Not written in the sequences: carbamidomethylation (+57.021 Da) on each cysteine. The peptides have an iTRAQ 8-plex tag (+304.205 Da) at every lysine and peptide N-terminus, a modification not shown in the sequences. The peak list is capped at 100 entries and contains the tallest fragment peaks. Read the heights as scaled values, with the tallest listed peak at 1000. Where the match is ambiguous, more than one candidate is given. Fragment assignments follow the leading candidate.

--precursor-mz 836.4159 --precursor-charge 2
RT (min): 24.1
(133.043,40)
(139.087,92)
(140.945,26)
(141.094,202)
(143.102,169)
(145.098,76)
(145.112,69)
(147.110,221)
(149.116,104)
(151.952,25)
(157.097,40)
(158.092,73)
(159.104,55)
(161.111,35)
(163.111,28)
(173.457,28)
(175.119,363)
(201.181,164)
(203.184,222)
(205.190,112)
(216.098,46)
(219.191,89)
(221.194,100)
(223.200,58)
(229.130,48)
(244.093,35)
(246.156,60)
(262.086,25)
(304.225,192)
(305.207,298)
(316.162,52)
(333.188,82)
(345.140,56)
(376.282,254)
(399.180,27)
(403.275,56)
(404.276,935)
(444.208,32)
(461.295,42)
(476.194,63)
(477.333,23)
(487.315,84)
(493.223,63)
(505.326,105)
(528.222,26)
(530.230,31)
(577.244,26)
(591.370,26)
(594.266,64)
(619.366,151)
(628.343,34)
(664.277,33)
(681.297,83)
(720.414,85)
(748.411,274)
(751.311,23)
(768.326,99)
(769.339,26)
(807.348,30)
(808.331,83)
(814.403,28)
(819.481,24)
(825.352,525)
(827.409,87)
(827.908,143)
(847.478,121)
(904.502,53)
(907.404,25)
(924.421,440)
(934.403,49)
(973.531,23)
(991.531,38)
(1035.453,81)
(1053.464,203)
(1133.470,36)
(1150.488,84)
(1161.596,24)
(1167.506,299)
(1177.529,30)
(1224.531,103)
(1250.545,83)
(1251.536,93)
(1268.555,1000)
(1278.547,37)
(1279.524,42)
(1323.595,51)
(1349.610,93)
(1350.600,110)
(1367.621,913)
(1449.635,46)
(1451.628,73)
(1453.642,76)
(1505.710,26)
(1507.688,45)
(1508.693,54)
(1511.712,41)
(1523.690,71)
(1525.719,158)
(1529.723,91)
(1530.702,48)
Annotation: 175.12: y1; 246.16: y2; 333.19: y3; 493.22: y4; 594.27: y5; 681.30: y6; 768.33: y7; 825.35: y8; 924.42: y9; 1053.46: y10; 1167.51: y11; 1268.56: y12; 404.28: b1; 505.33: b2; 619.37: b3; 748.41: b4; 847.48: b5; 904.50: b6; 991.53: b7; 158.09: y1-NH3; 229.13: y2-NH3; 316.16: y3-NH3; 476.19: y4-NH3; 577.24: y5-NH3; 664.28: y6-NH3; 751.31: y7-NH3; 807.35: y8-H2O; 808.33: y8-NH3; 907.40: y9-NH3; 1035.45: y10-H2O; 1150.49: y11-NH3; 1250.55: y12-H2O; 1251.54: y12-NH3; 487.32: b2-H2O; 973.53: b7-H2O; 1161.60: b9-H2O; 376.28: a1; 477.33: a2; 591.37: a3; 720.41: a4; 819.48: a5; 827.41: precursor-H2O(2+); 827.91: precursor-NH3(2+); 157.10: internal VG; 216.10: internal TN; 244.09: internal NE; 262.09: internal TC; 345.14: internal TNE; 444.21: internal TNEV; 133.04: imm C(cam)
Hits:
  VTNEVGSSTCSAR	99%
Modified residues: only the fixed ones | Theoretical neutral mass: 1670.8201 Da | Precursor mass error: -1.7 ppm | Intensity explained: 58% | Backbone bonds with an ion: 12 of 12 | Neutral mass: 1670.817 Da | Stretches of unproven order: none

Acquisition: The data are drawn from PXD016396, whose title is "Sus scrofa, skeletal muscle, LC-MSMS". The sample analysed here came from Sus scrofa domesticus. Experimental condition: run type: fraction series; strain: Duroc x Landrace x Large White crossbred; material: longissimus dorsi skeletal muscle; multiplexed diets: control (1.31% lysine), lysine deficiency (0.83% lysine), lysine rescue, pooled reference; fraction: 10. The protein sample was treated with trypsin for digestion. Instrument: Orbitrap Fusion; fragmentation: HCD.